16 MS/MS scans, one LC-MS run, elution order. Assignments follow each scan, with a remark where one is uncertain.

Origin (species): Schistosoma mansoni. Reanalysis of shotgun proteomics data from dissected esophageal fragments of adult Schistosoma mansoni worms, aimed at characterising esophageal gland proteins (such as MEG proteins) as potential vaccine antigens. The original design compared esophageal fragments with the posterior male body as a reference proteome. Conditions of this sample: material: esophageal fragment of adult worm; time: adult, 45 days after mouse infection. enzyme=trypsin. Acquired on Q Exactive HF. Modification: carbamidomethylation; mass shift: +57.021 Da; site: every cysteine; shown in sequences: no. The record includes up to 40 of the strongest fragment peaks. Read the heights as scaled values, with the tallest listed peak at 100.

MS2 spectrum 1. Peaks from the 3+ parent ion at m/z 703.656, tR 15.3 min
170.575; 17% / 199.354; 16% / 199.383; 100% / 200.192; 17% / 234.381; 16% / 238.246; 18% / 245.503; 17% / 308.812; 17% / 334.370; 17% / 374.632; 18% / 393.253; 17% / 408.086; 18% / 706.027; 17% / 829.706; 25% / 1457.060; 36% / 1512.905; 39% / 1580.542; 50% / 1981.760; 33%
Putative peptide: none found

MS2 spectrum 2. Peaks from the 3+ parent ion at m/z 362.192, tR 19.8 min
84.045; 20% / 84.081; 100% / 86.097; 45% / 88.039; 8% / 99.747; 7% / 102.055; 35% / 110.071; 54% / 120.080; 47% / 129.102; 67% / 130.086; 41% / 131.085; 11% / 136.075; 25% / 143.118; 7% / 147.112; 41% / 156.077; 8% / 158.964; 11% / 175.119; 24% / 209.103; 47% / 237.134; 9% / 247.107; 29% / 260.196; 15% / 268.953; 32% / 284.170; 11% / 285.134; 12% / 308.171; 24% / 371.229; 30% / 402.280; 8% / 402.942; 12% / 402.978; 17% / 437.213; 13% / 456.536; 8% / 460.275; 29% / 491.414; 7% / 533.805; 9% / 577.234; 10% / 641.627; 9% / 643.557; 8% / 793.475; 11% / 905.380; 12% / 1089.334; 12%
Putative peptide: AHVESTAEIK (98%)
Calculated mass: 1083.5560 Da; Protein's organism: Schistosoma mansoni
Ions assigned: 84.05 (immonium E-H2O) | 84.08 (immonium K-NH3) | 86.10 (immonium L/I) | 102.06 (immonium E) | 110.07 (immonium H) | 129.10 (y_1-H2O) | 130.09 (y_1-NH3) | 147.11 (y_1) | 209.10 (b_2) | 260.20 (y_2) | 308.17 (b_3) | 371.23 (y_3-H2O) | 437.21 (b_4) | 460.28 (y_4)

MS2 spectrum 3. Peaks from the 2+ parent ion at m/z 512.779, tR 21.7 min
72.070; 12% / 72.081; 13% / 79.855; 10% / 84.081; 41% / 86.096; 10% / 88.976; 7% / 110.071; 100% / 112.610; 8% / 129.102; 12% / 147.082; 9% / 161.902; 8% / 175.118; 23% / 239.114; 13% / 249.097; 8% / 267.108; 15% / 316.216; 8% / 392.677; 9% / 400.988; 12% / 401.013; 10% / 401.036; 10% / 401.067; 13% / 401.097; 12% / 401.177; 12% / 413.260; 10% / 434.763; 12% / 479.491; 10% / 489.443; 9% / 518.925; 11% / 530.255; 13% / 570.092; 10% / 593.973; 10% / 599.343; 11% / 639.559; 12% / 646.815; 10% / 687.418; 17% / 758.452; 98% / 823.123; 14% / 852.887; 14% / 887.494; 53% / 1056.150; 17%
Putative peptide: HEAAVTIQR (80%)
Ions assigned: 72.08 (immonium V) | 86.10 (immonium L/I) | 110.07 (immonium H) | 175.12 (y_1) | 239.11 (a_2) | 249.10 (b_2-H2O) | 267.11 (b_2) | 599.34 (y_5-NH3) | 687.42 (y_6) | 758.45 (y_7) | 887.49 (y_8)

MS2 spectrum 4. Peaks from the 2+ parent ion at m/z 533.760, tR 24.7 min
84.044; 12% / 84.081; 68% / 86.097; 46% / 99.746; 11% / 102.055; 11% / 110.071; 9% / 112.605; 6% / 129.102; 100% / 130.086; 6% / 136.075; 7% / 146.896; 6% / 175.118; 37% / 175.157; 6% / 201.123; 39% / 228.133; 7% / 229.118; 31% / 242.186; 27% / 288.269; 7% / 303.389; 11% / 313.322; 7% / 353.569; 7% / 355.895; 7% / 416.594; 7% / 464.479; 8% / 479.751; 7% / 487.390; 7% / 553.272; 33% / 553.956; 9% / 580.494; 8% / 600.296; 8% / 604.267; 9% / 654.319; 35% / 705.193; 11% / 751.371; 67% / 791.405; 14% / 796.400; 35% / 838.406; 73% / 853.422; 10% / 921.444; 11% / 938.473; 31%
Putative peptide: VESPTSYQR (95%)
Calculated mass: 1065.5091 Da; Protein's organism: Schistosoma mansoni
Ions assigned: 84.04 (immonium E-H2O) | 102.06 (immonium E) | 136.08 (immonium Y) | 175.12 (y_1) | 201.12 (a_2) | 229.12 (b_2) | 553.27 (y_4) | 654.32 (y_5) | 751.37 (y_6) | 838.41 (y_7)

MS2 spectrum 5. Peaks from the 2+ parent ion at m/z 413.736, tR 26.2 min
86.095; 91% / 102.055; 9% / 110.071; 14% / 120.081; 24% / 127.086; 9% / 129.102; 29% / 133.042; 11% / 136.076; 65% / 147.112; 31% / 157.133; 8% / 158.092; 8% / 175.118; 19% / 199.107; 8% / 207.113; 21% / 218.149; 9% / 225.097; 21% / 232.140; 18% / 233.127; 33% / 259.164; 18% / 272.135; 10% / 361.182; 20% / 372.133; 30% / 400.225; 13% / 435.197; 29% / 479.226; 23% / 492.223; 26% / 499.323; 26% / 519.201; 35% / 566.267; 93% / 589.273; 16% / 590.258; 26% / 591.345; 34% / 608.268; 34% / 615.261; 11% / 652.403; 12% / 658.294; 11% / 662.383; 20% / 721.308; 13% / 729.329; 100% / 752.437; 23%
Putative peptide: TPEPAALK (40%)
Ions assigned: 86.10 (immonium L/I) | 102.06 (immonium E) | 129.10 (y_1-H2O) | 147.11 (y_1) | 199.11 (b_2) | 499.32 (y_5)
Another precursor seems to contribute: DRYPGCMEGR (3+), giving 175.12 (y_1) | 232.14 (y_2) | 272.14 (b_2) | 361.18 (y_3) | 435.20 (b_3) | 492.22 (y_4) | 589.27 (b_5)

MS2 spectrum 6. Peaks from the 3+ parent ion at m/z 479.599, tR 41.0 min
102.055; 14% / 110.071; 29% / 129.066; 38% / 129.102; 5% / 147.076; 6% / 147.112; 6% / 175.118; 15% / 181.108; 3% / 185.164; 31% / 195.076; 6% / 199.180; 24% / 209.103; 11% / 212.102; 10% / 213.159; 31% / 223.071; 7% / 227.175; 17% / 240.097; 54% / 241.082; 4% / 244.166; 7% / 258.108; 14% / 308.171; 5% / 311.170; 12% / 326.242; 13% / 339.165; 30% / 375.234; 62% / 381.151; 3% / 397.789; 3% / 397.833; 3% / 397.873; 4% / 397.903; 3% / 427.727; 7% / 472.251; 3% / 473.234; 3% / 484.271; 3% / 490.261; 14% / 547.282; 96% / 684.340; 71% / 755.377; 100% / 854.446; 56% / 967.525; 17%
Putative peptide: unidentified

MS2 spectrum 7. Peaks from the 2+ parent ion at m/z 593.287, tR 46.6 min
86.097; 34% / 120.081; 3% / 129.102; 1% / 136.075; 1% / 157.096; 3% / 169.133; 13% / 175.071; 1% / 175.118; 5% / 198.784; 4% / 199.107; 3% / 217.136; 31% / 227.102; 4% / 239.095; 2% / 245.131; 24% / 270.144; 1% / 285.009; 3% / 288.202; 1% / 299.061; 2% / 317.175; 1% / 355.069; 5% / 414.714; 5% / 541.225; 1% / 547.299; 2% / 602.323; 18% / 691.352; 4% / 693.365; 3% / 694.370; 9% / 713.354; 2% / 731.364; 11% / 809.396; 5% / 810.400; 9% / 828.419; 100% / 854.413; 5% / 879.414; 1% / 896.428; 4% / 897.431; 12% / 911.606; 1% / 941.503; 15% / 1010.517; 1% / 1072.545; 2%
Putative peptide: FSPYSNAFPR (65%)
Ions assigned: 120.08 (immonium F) | 136.08 (immonium Y) | 175.12 (y_1) | 691.35 (y_6) | 854.41 (y_7)
Another precursor seems to contribute: IMIPEGEQLR (2+), giving 245.13 (b_2) | 288.20 (y_2) | 602.32 (y_5) | 731.36 (y_6) | 828.42 (y_7) | 941.50 (y_8) | 1072.55 (y_9)

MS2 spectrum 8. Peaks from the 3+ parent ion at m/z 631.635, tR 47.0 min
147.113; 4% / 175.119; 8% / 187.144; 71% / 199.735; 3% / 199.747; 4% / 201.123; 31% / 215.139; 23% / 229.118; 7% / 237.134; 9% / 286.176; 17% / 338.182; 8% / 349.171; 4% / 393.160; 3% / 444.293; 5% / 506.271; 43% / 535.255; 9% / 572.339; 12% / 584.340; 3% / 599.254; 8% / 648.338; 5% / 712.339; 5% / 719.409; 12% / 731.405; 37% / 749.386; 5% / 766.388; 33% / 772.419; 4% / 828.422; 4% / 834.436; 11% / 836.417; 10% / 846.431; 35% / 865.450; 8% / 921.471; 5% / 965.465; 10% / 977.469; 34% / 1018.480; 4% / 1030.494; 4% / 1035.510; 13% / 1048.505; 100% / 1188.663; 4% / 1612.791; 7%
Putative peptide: no peptide assigned
Seems to contain ions of: DINSDFGPATVK (2+), giving 147.11 (y_1) | 229.12 (b_2) | 572.34 (y_6) | 719.41 (y_7) | 834.44 (y_8) | 921.47 (y_9) | 1035.51 (y_10)

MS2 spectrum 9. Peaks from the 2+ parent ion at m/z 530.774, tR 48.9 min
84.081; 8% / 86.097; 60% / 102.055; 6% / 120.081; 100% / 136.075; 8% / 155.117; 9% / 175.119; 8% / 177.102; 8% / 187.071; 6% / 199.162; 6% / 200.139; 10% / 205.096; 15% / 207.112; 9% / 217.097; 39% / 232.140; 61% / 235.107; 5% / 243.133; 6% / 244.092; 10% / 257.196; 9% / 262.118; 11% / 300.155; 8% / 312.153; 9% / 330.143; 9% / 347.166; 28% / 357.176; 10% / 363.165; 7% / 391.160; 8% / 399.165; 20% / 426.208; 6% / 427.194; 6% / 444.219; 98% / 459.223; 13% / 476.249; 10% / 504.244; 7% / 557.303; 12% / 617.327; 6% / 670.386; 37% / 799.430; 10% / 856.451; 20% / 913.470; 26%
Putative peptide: not identified

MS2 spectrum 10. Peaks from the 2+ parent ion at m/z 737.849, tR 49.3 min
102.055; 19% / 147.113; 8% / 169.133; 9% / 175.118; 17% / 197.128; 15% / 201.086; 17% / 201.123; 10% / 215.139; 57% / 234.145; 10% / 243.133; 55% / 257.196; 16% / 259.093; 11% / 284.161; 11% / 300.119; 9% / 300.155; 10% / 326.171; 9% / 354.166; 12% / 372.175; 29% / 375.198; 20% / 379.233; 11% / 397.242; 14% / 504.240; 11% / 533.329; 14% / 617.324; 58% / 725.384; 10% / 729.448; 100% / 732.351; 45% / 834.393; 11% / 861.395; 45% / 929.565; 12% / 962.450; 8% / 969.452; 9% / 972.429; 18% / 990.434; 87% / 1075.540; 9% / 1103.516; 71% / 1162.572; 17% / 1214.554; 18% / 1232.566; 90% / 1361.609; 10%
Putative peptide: no peptide assigned

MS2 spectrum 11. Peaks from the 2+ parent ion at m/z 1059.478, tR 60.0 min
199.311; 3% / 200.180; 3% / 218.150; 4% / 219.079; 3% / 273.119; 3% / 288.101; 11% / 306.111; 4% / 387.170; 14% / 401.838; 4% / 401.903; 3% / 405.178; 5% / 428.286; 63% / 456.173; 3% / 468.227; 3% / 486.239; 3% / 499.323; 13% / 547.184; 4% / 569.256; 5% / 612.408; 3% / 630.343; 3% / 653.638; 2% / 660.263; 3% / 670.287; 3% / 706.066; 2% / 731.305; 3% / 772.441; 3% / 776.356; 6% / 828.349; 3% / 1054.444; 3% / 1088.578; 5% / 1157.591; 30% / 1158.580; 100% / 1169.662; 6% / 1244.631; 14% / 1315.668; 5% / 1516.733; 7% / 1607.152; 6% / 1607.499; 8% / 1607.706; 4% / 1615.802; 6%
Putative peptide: no reliable match

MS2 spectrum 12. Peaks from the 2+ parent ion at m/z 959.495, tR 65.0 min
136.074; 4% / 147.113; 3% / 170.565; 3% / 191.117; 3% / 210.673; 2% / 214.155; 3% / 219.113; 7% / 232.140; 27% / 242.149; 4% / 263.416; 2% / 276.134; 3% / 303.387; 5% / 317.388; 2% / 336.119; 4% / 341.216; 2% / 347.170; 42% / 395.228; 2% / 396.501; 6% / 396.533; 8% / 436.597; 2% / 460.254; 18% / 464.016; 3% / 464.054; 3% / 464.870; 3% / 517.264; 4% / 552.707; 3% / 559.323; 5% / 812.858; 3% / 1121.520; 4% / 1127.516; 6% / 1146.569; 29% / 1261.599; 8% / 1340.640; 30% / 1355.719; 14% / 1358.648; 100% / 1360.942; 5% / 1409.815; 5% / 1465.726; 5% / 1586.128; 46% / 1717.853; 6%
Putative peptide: not identified

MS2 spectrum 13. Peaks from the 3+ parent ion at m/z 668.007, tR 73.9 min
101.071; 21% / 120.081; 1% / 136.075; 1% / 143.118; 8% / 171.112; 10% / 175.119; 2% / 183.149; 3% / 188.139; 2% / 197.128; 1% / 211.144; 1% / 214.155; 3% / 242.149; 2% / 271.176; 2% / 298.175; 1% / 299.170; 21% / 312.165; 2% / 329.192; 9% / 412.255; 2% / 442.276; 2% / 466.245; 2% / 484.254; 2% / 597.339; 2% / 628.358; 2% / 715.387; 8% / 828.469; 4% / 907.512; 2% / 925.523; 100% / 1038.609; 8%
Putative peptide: VQLAALESNSQAKAEAESR (55%)
Ions assigned: 101.07 (immonium Q) | 175.12 (y_1) | 412.26 (b_4)
Another precursor seems to contribute: GLQIPLSWIPGR (2+), giving 171.11 (b_2) | 299.17 (b_3) | 329.19 (y_3) | 442.28 (y_4) | 628.36 (y_5) | 715.39 (y_6) | 828.47 (y_7) | 925.52 (y_8) | 1038.61 (y_9)

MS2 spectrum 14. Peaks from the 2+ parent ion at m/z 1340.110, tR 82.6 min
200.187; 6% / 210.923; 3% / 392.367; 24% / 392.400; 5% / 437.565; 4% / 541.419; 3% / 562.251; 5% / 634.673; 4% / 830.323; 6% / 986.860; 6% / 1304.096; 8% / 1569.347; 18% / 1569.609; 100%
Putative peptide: none found

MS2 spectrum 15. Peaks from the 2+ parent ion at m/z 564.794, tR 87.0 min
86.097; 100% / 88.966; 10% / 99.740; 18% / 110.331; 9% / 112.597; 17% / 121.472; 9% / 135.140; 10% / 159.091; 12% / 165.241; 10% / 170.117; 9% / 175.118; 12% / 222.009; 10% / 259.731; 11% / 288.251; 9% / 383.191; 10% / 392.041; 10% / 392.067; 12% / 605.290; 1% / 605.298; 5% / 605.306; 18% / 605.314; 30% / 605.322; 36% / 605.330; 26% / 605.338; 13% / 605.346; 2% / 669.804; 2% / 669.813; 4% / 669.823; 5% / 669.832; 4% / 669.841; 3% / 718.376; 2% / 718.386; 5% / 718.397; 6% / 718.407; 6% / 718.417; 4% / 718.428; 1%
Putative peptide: no reliable match

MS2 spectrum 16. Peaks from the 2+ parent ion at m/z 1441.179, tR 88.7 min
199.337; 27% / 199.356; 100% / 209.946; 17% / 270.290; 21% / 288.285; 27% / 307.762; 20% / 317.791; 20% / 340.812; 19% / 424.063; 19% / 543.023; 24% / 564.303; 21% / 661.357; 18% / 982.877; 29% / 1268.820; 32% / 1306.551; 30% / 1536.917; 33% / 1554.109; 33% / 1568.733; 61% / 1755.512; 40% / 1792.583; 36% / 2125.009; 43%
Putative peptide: unknown